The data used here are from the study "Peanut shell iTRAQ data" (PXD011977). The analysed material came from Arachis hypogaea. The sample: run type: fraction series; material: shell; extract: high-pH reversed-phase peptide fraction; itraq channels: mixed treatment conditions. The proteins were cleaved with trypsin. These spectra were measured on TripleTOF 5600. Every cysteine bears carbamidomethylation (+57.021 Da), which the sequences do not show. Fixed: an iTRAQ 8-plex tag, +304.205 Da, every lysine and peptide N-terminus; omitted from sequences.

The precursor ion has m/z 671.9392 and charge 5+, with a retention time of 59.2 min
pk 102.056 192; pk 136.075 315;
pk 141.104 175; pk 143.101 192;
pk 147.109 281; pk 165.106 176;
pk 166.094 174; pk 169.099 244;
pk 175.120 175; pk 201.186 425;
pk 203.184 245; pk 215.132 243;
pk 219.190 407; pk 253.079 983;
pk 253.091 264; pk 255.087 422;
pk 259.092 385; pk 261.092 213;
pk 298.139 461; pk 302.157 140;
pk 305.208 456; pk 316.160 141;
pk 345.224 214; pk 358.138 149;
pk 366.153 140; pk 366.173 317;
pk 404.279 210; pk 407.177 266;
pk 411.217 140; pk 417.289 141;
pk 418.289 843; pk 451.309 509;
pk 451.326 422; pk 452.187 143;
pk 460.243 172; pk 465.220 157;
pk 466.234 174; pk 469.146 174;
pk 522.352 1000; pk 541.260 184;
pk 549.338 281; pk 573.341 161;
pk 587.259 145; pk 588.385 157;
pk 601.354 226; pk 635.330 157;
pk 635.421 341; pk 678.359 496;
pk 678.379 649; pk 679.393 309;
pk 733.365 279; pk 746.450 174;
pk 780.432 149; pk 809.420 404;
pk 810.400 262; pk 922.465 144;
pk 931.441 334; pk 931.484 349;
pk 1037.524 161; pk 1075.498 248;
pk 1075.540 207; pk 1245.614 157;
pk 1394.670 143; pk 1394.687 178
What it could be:
#1 IMEMIDSGNVEPAELLADMDNQIAK 0.90
Calculated mass: 3354.6971 Da; Precursor mass error: -11.1 ppm; Matched intensity: 25%; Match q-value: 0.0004; Precursor neutral mass: 3354.660 Da; Order not shown by the fragments: I5-D6, S7-V10, E11-I23
Identified fragments:
ion	m/z
E immonium	102.056
int EPA	298.139
b1	418.289
y1	451.326
y2	522.352
b2	549.338
b3	678.379
b4	809.420
b6	1037.524
b10	1394.687